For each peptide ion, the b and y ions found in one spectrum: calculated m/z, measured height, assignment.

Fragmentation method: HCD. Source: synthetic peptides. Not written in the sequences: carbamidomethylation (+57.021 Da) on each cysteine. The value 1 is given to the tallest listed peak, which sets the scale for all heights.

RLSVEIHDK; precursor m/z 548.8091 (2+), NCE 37
-----
147.113 = 0.31 = y1
262.140 = 0.63 = y2
357.224 = 0.04 = b3
399.199 = 0.25 = y3
418.243 = 0.08 = b7++
456.293 = 0.08 = b4
475.756 = 0.09 = b8++
512.283 = 0.08 = y4
585.336 = 1.00 = b5
698.420 = 0.45 = b6
835.478 = 0.06 = b7
950.505 = 0.04 = b8
-----

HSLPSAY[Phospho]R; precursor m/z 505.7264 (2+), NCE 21
-----
175.119 = 0.02 = y1
225.098 = 0.55 = b2
337.139 = 0.02 = y5++
338.182 = 0.49 = b3
576.218 = 0.04 = y4
673.271 = 1.00 = y5
786.355 = 0.50 = y6
873.387 = 0.41 = y7
-----

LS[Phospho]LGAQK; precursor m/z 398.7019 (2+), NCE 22
-----
147.113 = 0.22 = y1
258.661 = 0.04 = y5++
275.171 = 0.14 = y2
281.090 = 0.47 = b2
346.208 = 0.10 = y3
403.230 = 1.00 = y4
516.314 = 0.95 = y5
683.312 = 0.96 = y6
-----

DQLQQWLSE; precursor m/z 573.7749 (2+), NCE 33
-----
148.060 = 0.65 = y1
235.092 = 1.00 = y2
244.093 = 0.48 = b2
348.177 = 0.04 = y3
357.177 = 0.17 = b3
485.235 = 0.08 = b4
613.294 = 0.17 = b5
799.373 = 0.15 = b6
912.457 = 0.04 = b7
-----

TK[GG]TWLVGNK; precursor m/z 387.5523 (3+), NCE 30
-----
147.113 = 0.33 = y1
209.126 = 0.07 = y4++
261.156 = 0.27 = y2
316.164 = 0.02 = b4++
318.177 = 0.98 = y3
344.193 = 0.18 = b2
358.708 = 0.02 = y6++
417.246 = 1.00 = y4
445.241 = 0.15 = b3
530.330 = 0.32 = y5
631.320 = 0.18 = b4
716.409 = 0.05 = y6
744.404 = 0.08 = b5
817.457 = 0.03 = y7
-----

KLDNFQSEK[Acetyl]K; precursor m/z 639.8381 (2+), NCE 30
-----
147.113 = 0.41 = y1
242.186 = 0.17 = b2
317.218 = 1.00 = y2
357.213 = 0.34 = b3
446.261 = 0.12 = y3
471.256 = 0.06 = b4
533.293 = 0.48 = y4
618.325 = 0.11 = b5
661.352 = 0.25 = y5
746.383 = 0.11 = b6
808.420 = 0.25 = y6
833.415 = 0.08 = b7
922.463 = 0.36 = y7
962.458 = 0.33 = b8
1037.490 = 0.87 = y8
1132.563 = 0.16 = b9
1150.574 = 0.59 = y9
-----

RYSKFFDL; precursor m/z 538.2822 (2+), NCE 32
-----
132.102 = 0.20 = y1
247.129 = 0.50 = y2
268.153 = 0.06 = b4++
320.172 = 0.06 = b2
341.687 = 0.47 = b5++
394.197 = 0.07 = y3
407.204 = 0.17 = b3
415.221 = 0.52 = b6++
472.735 = 1.00 = b7++
535.299 = 0.97 = b4
541.266 = 0.02 = y4
669.361 = 0.02 = y5
682.367 = 0.90 = b5
756.393 = 0.02 = y6
829.436 = 0.35 = b6
919.456 = 0.02 = y7
944.462 = 0.18 = b7
-----

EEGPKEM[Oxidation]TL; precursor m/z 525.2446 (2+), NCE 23
-----
132.102 = 0.51 = y1
233.150 = 1.00 = y2
259.092 = 0.55 = b2
396.202 = 0.43 = y7++
459.697 = 0.38 = b8++
791.397 = 0.78 = y7
817.340 = 0.42 = b7
918.387 = 0.27 = b8
-----

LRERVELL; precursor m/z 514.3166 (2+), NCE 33
-----
132.102 = 0.09 = y1
245.186 = 0.07 = y2
270.192 = 0.02 = b2
278.172 = 0.07 = b4++
327.706 = 0.02 = b5++
392.227 = 0.28 = b6++
399.235 = 0.03 = b3
448.769 = 0.08 = b7++
457.775 = 1.00 = y7++
629.398 = 0.05 = y5
758.441 = 0.10 = y6
-----

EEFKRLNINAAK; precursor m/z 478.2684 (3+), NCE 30
-----
147.113 = 0.54 = y1
218.150 = 0.14 = y2
259.092 = 0.14 = b2
289.187 = 0.04 = y3
403.230 = 0.14 = y4
450.275 = 0.21 = y8++
514.322 = 0.39 = y9++
516.314 = 0.07 = y5
572.809 = 0.07 = b9++
587.856 = 1.00 = y10++
608.328 = 0.07 = b10++
630.357 = 0.11 = y6
643.846 = 0.29 = b11++
652.378 = 0.18 = y11++
-----

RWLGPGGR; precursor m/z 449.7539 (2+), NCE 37
-----
175.119 = 0.66 = y1
232.140 = 0.05 = y2
257.150 = 0.06 = b4++
289.162 = 0.03 = y3
343.188 = 0.15 = b2
362.698 = 0.02 = b7++
386.215 = 0.23 = y4
443.236 = 0.65 = y5
456.272 = 0.24 = b3
513.293 = 0.72 = b4
556.320 = 0.84 = y6
610.346 = 0.03 = b5
667.367 = 0.19 = b6
724.389 = 0.28 = b7
742.399 = 1.00 = y7
-----